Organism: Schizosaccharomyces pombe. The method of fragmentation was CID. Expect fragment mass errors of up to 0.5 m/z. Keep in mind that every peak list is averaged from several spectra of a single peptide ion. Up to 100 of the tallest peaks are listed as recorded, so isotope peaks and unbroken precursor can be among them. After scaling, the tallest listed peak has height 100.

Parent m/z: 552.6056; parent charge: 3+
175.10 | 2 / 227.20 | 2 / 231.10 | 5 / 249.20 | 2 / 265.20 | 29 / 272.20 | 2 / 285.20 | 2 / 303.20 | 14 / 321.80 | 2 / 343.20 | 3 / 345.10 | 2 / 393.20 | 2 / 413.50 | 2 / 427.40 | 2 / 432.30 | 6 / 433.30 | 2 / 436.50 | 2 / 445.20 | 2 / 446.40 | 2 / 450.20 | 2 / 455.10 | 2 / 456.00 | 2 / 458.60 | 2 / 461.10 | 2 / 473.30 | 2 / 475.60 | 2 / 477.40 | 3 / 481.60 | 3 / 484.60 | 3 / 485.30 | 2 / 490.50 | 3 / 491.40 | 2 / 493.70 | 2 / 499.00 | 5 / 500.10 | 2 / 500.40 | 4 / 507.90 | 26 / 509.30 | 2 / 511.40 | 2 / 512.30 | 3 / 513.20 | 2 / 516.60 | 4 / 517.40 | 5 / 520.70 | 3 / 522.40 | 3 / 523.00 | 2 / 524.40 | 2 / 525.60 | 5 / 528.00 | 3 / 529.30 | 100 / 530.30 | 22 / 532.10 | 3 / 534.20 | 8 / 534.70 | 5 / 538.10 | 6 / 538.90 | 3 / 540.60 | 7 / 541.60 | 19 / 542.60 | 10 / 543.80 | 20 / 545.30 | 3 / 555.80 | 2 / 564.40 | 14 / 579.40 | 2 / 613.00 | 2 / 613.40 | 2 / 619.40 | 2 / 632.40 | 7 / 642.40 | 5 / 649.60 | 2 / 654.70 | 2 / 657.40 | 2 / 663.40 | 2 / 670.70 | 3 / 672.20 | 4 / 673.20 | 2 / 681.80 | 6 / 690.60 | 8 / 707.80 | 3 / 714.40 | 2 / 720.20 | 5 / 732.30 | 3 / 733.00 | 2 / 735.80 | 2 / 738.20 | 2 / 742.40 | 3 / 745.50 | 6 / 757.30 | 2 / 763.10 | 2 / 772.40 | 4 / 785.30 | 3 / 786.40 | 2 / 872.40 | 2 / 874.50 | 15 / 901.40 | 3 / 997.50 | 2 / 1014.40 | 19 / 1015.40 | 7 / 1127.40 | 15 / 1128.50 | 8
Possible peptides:
#1 IYEHLENDLPEQR (prob. 0.99)
Modifications: none | Molecular formula: C72H110N20O25 | Monoisotopic mass: 1654.7951 Da | Backbone bonds with an ion: 5 of 12 | From protein: Signal recognition particle subunit srp72 (srp72, O59787) | Position in protein: 100-112 | Taxon: Schizosaccharomyces pombe
Labelled peaks:
265.20 y4^2
303.20 y2
393.20 b6^2
432.30 y3
433.30 y3 13C
507.90 b8^2
512.30 y4-17
529.30 y4
530.30 y4 13C
564.40 b9^2
642.40 y5
1014.40 b8
1015.40 b8 13C